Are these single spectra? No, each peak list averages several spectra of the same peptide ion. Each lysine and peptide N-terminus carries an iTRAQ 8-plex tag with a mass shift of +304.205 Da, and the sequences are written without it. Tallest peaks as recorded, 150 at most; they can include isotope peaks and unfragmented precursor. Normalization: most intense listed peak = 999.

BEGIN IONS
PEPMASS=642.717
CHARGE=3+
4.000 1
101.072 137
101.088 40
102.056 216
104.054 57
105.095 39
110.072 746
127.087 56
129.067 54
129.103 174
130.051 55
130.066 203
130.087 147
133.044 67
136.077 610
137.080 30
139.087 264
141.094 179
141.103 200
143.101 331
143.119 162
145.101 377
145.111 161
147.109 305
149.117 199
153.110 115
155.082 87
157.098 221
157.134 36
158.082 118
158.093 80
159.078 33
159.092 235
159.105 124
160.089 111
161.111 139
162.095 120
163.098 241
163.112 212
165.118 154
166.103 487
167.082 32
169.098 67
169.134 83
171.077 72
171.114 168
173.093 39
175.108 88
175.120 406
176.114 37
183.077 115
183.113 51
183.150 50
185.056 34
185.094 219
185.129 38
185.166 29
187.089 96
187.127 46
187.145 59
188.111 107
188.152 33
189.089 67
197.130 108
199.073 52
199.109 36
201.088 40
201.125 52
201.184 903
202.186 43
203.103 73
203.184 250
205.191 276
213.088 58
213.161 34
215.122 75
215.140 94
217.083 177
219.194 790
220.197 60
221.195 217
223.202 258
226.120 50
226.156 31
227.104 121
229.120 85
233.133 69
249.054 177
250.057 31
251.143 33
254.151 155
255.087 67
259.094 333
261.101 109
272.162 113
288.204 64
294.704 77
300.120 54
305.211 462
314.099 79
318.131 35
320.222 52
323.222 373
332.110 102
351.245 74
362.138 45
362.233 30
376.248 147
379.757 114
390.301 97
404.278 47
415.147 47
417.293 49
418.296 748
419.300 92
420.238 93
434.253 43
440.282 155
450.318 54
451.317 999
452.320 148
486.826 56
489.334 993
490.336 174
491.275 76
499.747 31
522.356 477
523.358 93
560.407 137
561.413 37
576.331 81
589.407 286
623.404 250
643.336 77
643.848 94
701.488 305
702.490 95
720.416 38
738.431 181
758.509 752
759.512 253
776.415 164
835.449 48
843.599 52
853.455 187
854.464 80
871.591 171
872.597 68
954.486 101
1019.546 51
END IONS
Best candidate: IAVIGLTTDDTAK (99%)
Modified residues: only the fixed ones
Matched intensity: 31%
Source protein: Protein UshA (ushA, P07024)
Protein's organism: Escherichia coli
Residues whose order the peaks leave open: V3-I4
Explained peaks: y1 = 451.32, b2 = 489.33, b5 = 758.51, b1 = 418.30, y2 = 522.36, cleaved tag = 305.21, b4 = 701.49, b5+i = 759.51, y3 = 623.40, y5 = 853.46, y4 = 738.43, b2+i = 490.34, b6 = 871.59, int(GLT-18) = 254.15, y1+i = 452.32, a3 = 560.41, int(GLT) = 272.16, int(TDD) = 332.11, a1 = 390.30, b4+i = 702.49, y2+i = 523.36, b1+i = 419.30, y5+i = 854.46, int(TDD-18) = 314.10, b6+i = 872.60, int(TTD-18) = 300.12, a6 = 843.60, y5-18 = 835.45, y4-18 = 720.42, a3+i = 561.41, int(TTD) = 318.13

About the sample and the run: Organism(s): Escherichia coli. Ions fragmented via HCD.